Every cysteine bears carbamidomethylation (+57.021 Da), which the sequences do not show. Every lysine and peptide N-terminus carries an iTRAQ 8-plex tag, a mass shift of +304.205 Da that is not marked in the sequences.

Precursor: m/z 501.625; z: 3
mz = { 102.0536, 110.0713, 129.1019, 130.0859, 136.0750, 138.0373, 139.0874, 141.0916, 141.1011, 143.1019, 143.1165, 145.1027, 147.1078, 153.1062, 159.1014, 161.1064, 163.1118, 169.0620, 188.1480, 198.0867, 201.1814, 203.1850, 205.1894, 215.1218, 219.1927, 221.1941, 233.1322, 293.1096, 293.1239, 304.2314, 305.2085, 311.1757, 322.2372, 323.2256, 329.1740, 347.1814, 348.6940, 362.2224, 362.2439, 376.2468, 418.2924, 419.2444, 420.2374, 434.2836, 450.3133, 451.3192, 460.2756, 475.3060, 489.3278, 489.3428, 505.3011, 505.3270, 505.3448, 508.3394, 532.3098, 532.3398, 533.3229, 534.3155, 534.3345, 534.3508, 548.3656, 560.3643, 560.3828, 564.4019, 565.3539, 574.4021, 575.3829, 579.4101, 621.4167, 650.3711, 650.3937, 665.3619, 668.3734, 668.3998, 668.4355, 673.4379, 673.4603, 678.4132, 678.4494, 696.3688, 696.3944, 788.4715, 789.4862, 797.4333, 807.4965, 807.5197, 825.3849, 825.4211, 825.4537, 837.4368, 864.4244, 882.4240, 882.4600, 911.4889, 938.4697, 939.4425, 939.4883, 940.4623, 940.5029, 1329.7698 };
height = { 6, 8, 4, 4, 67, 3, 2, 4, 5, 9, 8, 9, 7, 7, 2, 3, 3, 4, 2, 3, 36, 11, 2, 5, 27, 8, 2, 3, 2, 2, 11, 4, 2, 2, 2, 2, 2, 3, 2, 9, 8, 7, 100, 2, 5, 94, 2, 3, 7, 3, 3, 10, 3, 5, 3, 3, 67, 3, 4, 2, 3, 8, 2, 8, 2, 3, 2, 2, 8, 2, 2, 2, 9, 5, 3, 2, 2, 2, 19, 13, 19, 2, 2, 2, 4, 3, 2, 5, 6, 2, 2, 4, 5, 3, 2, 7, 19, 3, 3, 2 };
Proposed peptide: DLYEGGIK, 0.99
Modifications: only the fixed ones; Chemical formula: C54[13C]14H111N15[15N]2O20; Share of listed intensity explained: 53%; Cleavages seen: 7 of 7; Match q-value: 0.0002; Measured neutral mass: 1501.853 Da; Residues whose order the peaks leave open: none
Identified fragments:
mz,ion
451.32,y1
564.40,y2
621.42,y3
678.45,y4
807.50,y5
420.24,b1
533.32,b2
696.39,b3
825.42,b4
882.46,b5
939.49,b6
434.28,y1-NH3
789.49,y5-H2O
864.42,b5-H2O
505.33,a2
668.40,a3
797.43,a4
136.08,Imm-Y

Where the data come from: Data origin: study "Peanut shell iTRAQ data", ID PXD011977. In terms of species, the sample is from Arachis hypogaea. Experimental condition: run type: fraction series; material: shell; extract: high-pH reversed-phase peptide fraction; itraq channels: mixed treatment conditions. Peptides were produced with trypsin as the protease. Recorded on TripleTOF 5600.